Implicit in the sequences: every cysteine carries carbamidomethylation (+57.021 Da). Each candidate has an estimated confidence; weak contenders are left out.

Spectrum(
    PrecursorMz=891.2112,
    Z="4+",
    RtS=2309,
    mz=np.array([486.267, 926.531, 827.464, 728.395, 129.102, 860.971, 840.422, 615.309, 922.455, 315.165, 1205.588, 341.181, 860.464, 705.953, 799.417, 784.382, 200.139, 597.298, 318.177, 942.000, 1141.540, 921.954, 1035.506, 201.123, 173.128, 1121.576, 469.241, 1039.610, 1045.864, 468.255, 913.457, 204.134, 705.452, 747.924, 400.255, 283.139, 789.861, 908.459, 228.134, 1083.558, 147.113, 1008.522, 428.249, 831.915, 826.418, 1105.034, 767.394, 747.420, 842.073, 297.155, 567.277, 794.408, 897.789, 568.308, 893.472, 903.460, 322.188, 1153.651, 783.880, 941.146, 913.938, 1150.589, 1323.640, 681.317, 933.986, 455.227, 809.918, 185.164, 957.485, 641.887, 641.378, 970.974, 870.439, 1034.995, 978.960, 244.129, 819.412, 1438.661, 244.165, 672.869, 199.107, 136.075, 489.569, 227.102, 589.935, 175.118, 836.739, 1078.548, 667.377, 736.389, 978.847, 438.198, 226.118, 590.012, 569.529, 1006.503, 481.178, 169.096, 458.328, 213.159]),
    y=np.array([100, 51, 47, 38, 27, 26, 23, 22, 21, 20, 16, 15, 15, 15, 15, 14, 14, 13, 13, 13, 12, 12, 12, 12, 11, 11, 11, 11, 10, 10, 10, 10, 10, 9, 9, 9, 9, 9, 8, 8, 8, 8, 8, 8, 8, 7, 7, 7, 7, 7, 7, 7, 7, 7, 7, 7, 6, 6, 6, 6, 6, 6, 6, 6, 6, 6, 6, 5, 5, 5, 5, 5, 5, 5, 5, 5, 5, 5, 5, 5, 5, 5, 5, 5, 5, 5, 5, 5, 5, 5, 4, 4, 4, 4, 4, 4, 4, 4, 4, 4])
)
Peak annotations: y1 +K = 147.11, y2 +G = 204.13, y3 +N = 318.18, y5 +PA = 486.27, y6 +E = 615.31, y7 +L = 728.40, y8 +V = 827.46, y9 +V = 926.53, y10 +I = 1039.61, y11 +N = 1153.65, y12^2 +K = 641.38, y14^2 +PD = 747.42, y16^2 +PE = 860.46, y17^2 +Y = 942.00, b2 +LS = 201.12, b3 +N = 315.17, b4 +L = 428.25, b9 = 1008.52, b11 +WE = 1323.64, b12 +D = 1438.66, b13^2 +K = 783.88, b14^2 +L = 840.42, b15^2 +Y = 921.95, b17^2 +PE = 1035.00, y1-H2O = 129.10, y5-NH3 = 469.24, y6-H2O = 597.30, b3-H2O = 297.16, b14-NH3^2 = 831.92, a2 = 173.13, a4 = 400.26, internal PA = 169.10, internal IV-CO = 185.16, internal PE-CO = 199.11, internal NL-CO = 200.14, internal IV = 213.16, internal PE = 227.10, internal NL = 228.13, internal DK = 244.13, internal PAN = 283.14, internal PDK = 341.18, internal PDKN = 455.23, internal PEPDK = 567.28, internal PDKNI = 568.31, internal PDKNIV = 667.38, internal PEPDKN = 681.32, imm. Y = 136.08, y14^2 M+1 = 747.92, y16^2 M+1 = 860.97, b15^2 M+1 = 922.46, b17^2 M+1 = 1035.51
Candidates, best first:
- LSNLNSLHEWEDKLYPEPDKNIVVLEPANGK - high
Mods: none
Chemical formula: C160H249N41O51
Error: +0.2 ppm
Order taken from the database: L1-S2, N5-E9, W10-E11, P16-E17, P18-D19, P27-A28

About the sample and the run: Cleavage enzyme: trypsin. The data come from Orbitrap Fusion.